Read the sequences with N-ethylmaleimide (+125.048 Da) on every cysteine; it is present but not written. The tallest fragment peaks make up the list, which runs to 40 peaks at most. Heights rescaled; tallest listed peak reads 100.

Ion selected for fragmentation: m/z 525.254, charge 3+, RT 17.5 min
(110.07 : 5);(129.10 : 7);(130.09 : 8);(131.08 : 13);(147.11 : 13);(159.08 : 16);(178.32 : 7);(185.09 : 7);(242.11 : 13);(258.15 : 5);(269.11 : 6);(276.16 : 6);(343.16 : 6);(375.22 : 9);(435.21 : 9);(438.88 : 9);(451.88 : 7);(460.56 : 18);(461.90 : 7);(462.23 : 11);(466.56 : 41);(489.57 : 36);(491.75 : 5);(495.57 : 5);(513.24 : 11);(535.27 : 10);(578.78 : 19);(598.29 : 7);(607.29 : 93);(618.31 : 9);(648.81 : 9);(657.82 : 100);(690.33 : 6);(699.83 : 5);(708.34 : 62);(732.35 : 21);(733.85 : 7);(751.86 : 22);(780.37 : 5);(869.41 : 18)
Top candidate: ASTTGSSLHNGADVEK, almost certain
Modified residues: none
Formula: C63H104N20O27
Calculated monoisotopic mass: 1572.7380 Da
Bonds covered: 13 of 15
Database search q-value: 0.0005
Order taken from the database: G11-D13
Annotation:
147.11 y1
276.16 y2
375.22 y3
618.31 y6
732.35 y7
869.41 y8
435.21 y8^2+
491.75 y9^2+
535.27 y10^2+
578.78 y11^2+
607.29 y12^2+
657.82 y13^2+
438.88 y13^3+
708.34 y14^2+
751.86 y15^2+
159.08 b2
129.10 y1-H2O
130.09 y1-NH3
258.15 y2-H2O
598.29 y12-H2O^2+
648.81 y13-H2O^2+
699.83 y14-NH3^2+
242.11 b3-H2O
343.16 b4-H2O
131.08 a2
110.07 imm. H

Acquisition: The study covers Yarrowia lipolytica and Rhodotorula toruloides. The sample: strain: IFO0880; material: cells; method: label-free data-dependent acquisition, Orbitrap Fusion Lumos. The digest was prepared with trypsin. The spectra were recorded with HCD fragmentation.